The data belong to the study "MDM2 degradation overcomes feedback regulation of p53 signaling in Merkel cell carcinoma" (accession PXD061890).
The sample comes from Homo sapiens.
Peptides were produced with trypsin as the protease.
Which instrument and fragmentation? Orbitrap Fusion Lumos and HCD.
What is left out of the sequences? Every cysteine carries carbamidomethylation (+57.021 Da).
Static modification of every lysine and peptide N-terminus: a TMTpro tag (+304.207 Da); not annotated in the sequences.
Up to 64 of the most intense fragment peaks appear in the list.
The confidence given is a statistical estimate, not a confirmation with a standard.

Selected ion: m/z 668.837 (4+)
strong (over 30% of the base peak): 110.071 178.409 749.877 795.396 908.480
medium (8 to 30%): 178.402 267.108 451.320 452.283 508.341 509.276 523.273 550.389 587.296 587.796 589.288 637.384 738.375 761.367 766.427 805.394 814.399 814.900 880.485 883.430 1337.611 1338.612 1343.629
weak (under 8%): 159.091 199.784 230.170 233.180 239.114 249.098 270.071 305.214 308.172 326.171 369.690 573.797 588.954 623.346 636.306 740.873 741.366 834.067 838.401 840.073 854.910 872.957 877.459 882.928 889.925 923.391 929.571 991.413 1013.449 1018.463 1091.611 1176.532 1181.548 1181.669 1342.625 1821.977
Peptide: FGNDGLHEPLDWAQEEGK with a sodium ion in place of a proton (+21.982 Da); the site is not settled
Conf.: 0.90
Alternatives: n/a
Protein's organism: Homo sapiens
Peaks accounted for: y1 at 451.32; y2 at 508.34; y3 at 637.38; y4 at 766.43; y10^2 at 749.88; y11^2 at 814.40; y12^2 at 882.93; y12^3 at 588.95; b1 at 452.28; b3 at 623.35; b4 at 738.38; b5 at 795.40; b6 at 908.48; b7^2 at 523.27; b8^2 at 587.80; b11^2 at 761.37; b13^2 at 889.93; y5-NH3 at 877.46; y10-H2O^2 at 740.87; y10-NH3^2 at 741.37; y11-H2O^2 at 805.39; a6 at 880.49; internal-HE-CO at 239.11; internal-HE-H2O at 249.10; internal-HE at 267.11; internal-GLH at 308.17; immonium H at 110.07; immonium W at 159.09; cleaved tag at 305.21; y12^3 isotope at 589.29; y11^2 isotope at 814.90; y12^2 isotope at 883.43